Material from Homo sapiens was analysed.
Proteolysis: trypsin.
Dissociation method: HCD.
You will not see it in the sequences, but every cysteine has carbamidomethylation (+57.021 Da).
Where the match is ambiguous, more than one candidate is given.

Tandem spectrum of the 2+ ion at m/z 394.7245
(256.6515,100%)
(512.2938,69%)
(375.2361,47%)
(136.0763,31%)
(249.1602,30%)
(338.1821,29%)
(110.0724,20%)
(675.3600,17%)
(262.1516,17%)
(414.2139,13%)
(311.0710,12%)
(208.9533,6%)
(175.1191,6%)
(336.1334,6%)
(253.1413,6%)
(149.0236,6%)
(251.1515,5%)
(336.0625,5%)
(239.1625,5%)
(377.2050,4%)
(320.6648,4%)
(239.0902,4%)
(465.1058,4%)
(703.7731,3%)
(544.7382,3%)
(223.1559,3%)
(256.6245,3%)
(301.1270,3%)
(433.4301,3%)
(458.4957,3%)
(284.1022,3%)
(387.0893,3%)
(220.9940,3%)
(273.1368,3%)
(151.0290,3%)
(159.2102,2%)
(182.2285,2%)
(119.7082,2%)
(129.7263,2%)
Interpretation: LYHLSR
Estimated probability: 98%
Competing matches: none found
Chemical formula: C36H57N11O9
Theoretical neutral mass: 787.4341 Da
Explained intensity: 79%
Backbone bonds with an ion: 5 of 5
Identified fragments: 110.0724 imm H, 136.0763 imm Y, 175.1191 y_1, 223.1559 HL-28 internal, 249.1602 a_2, 251.1515 HL internal, 256.6515 y_4^2, 262.1516 y_2, 338.1821 y_5^2, 375.2361 y_3, 414.2139 b_3, 512.2938 y_4, 675.3600 y_5